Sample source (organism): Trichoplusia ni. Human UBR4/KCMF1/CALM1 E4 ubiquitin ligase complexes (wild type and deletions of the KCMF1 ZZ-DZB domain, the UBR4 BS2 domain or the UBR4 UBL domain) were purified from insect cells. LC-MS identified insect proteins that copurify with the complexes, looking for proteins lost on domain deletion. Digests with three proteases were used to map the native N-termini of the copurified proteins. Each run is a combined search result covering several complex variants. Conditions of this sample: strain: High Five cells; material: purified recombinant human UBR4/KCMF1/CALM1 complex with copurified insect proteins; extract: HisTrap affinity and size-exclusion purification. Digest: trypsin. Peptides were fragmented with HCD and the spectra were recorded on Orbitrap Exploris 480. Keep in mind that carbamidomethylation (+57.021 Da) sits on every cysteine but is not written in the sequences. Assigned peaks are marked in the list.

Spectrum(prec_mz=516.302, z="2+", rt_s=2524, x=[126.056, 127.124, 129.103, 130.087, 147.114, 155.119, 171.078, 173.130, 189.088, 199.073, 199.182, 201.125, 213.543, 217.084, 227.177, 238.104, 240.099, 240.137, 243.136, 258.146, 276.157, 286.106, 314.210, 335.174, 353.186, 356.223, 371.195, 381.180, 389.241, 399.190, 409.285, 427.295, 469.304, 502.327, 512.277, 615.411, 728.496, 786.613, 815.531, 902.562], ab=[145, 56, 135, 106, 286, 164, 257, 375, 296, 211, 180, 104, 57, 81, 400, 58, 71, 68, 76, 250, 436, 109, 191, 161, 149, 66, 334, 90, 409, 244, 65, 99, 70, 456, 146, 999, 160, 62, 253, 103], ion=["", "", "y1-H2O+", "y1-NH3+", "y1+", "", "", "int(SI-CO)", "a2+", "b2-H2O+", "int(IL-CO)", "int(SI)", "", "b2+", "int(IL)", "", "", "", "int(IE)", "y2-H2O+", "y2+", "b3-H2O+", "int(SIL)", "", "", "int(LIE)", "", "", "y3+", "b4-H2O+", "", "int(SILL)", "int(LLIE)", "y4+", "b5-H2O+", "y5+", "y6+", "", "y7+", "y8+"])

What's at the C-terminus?
K, that is, lysine.

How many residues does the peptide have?
A total of 9 residues.

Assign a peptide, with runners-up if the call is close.
ESSILLIEK 0.99

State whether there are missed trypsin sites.
Zero missed sites.

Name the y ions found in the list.
y1, y2, y3, y4, y5, y6, y7 and y8.

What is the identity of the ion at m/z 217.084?
At m/z 217.084 the ion is b2+, which denotes the first 2 residues (ES), charge 1+.

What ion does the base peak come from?
The signal at m/z 615.411 is annotated y5+: the last 5 residues (LLIEK), charge 1+.